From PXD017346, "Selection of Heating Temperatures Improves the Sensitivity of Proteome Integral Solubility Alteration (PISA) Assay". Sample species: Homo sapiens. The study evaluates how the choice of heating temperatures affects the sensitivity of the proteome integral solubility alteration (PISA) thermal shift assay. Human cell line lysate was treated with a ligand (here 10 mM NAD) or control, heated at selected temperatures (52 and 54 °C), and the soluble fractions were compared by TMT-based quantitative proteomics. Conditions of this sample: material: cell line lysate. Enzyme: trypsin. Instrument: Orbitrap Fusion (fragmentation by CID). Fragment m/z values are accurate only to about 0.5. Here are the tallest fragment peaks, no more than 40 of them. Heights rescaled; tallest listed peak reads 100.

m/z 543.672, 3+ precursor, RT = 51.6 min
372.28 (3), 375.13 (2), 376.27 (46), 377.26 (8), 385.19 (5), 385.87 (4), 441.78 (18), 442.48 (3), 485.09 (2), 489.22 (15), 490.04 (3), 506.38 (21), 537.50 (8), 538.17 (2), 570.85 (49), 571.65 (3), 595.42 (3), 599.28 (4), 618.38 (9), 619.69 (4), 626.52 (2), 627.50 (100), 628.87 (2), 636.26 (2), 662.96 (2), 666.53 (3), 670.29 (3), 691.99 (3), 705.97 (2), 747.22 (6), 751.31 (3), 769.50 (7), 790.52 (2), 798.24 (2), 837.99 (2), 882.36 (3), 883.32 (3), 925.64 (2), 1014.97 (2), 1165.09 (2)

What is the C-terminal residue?
It is lysine (K).

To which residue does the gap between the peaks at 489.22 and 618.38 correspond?
The observed gap, 129.16, agrees with the residue mass of glutamate (E), 129.04.

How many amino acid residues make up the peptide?
The peptide has 11 residues.

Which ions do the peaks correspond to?
376.27 y1; 377.26 y1 iso1; 385.19 b6++; 441.78 b7++; 489.22 y2; 490.04 y2 iso1; 506.38 b8++; 570.85 b9++; 599.28 b4; 618.38 y3; 627.50 b10++; 670.29 b5; 747.22 y4; 751.31 b6-H2O; 769.50 b6; 882.36 b7

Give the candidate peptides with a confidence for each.
[TMT6plex]-NAAIAVLEELK[TMT6plex]
Reliability: 0.99
Competing matches: none found